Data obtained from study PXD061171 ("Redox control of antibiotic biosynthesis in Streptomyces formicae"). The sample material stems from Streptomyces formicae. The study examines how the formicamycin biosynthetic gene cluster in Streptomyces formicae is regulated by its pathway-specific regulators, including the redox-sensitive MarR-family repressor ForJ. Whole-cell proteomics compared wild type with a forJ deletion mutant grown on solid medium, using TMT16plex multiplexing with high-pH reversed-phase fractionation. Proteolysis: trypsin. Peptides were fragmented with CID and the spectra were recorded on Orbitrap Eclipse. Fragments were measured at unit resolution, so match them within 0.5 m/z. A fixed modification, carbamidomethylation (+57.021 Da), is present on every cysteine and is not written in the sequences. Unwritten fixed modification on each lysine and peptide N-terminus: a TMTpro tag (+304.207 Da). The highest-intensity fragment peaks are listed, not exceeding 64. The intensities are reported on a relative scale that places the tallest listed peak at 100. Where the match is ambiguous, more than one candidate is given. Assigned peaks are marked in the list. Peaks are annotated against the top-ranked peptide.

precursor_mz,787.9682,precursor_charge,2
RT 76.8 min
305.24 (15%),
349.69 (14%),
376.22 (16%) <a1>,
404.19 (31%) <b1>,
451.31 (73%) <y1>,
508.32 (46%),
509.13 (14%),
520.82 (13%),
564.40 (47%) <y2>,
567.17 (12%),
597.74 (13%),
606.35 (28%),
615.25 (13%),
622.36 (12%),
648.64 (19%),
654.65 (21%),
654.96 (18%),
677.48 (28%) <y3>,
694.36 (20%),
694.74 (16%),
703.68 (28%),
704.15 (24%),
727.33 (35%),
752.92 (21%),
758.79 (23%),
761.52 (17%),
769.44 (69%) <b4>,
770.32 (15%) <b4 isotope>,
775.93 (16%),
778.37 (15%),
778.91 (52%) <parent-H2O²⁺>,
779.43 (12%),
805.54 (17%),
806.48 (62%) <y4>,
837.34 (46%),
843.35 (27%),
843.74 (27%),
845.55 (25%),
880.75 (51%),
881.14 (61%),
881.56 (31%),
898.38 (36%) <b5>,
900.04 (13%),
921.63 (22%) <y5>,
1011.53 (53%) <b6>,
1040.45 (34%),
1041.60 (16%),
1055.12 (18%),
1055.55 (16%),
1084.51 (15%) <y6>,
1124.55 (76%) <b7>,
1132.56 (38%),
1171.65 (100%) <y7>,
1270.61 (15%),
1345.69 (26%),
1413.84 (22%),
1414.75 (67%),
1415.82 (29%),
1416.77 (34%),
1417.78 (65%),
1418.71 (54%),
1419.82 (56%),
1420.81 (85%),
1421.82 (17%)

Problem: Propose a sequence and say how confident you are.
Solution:
  VSYDELLK [0.99]

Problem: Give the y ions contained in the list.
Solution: y1, y2, y3, y4, y5, y6 and y7.

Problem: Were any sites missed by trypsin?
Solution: No missed sites.